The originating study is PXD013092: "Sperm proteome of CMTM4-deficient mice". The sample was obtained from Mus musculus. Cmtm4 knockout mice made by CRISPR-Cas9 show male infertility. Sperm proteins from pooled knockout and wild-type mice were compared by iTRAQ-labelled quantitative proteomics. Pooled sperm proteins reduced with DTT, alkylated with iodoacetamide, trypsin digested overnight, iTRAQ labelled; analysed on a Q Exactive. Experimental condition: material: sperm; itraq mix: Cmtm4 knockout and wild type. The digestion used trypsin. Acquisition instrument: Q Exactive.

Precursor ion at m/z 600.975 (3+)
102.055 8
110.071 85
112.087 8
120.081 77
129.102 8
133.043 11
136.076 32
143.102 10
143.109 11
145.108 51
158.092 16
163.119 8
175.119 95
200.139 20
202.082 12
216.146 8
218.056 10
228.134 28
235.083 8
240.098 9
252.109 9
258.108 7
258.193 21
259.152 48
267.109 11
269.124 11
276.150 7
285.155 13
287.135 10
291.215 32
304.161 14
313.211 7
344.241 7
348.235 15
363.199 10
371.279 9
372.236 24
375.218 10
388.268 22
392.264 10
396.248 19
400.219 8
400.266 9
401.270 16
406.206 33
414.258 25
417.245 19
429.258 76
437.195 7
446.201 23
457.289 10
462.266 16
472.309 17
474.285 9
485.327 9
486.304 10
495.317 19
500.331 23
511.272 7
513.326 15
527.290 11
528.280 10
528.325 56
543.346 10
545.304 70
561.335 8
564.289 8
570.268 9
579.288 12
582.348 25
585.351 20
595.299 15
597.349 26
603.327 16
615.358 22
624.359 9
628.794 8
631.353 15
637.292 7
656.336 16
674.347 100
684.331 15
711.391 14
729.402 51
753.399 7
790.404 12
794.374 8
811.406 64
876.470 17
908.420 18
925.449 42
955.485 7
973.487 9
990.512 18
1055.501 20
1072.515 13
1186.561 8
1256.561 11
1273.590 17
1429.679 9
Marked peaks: 102.055: Imm-E | 110.071: Imm-H | 112.087: Imm-R-NH3 | 120.081: Imm-F | 145.108: tag ion | 158.092: y1-NH3 | 175.119: y1 | 202.082: internal SN | 240.098: internal EQ-H2O | 252.109: internal NH | 258.108: internal EQ | 259.152: b1 | 267.109: internal HE | 287.135: y2-NH3 | 304.161: y2 | 344.241: a2 | 372.236: b2 | 400.219: y3-NH3 | 406.206: y6²⁺ | 417.245: y3 | 429.258: b3 | 500.331: a4 | 527.290: y4-H2O | 528.280: y4-NH3 | 528.325: b4 | 545.304: y4 | 564.289: b9²⁺ | 595.299: parent-NH3³⁺ | 597.349: b5-H2O | 615.358: b5 | 656.336: y5-H2O | 674.347: y5 | 684.331: b11-NH3²⁺ | 711.391: b6-H2O | 729.402: b6 | 794.374: y6-NH3 | 811.406: y6 | 876.470: b7 | 908.420: y7-NH3 | 925.449: y7 | 973.487: b8-NH3 | 990.512: b8 | 1072.515: y8 | 1186.561: y9 | 1256.561: y10-NH3 | 1273.590: y10 | 1429.679: y12
Leading candidate: (+144.10)-NLGVSNFNHEQLER [secure]
Elemental formula: C74[13C]3H121N24[15N]O25
Theoretical neutral mass: 1799.9036 Da
Measured neutral mass: 1799.903 Da